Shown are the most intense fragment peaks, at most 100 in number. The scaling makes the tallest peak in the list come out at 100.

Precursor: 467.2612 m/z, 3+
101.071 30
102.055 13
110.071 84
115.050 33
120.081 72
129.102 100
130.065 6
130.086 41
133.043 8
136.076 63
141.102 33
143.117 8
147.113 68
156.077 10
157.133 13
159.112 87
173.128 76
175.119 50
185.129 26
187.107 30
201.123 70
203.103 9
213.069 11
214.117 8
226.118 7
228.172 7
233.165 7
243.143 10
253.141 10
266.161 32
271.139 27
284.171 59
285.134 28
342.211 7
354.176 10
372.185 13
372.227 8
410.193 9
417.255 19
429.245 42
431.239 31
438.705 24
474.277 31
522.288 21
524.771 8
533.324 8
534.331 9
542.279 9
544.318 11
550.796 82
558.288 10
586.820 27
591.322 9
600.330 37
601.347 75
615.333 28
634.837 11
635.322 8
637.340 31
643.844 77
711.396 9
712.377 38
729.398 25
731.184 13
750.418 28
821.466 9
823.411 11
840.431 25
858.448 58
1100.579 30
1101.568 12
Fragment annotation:
147.11	y1
284.17	y2
431.24	y3
544.32	y4
601.35	y5
729.40	y6
858.45	y7
1100.58	y8
550.80	y8²⁺
600.33	y9²⁺
643.84	y10²⁺
201.12	b2
129.10	y1-H2O
130.09	y1-NH3
266.16	y2-H2O
712.38	y6-NH3
840.43	y7-H2O
542.28	y8-NH3²⁺
591.32	y9-H2O²⁺
634.84	y10-H2O²⁺
635.32	y10-NH3²⁺
173.13	a2
159.11	internal SV-CO
187.11	internal SV
285.13	internal FH
342.21	internal VK[+114.0429]
354.18	internal K[+114.0429]E-H2O
372.19	internal K[+114.0429]E
429.25	internal SVK[+114.0429]
558.29	internal SVK[+114.0429]E
101.07	immonium Q
102.06	immonium E
110.07	immonium H
120.08	immonium F
Match: ISVK[+114.0429]EQGLFHK (very strong, 99%)
Calculated mass: 1398.7619 Da
Precursor mass error: -0.1 ppm
Intensity explained: 68%
Bonds covered: 10 of 10
Taxon: Mus musculus
Observed mass: 1398.762 Da

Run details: Sample from Mus musculus. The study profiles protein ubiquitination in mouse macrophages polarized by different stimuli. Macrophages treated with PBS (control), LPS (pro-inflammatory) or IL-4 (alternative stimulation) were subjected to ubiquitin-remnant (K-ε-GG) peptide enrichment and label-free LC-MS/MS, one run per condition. Sample details: material: macrophages; treatment: vehicle (PBS); extract: K-ε-GG ubiquitin remnant peptide enrichment. Digestion of the proteins employed trypsin. Measured on Q Exactive (HCD).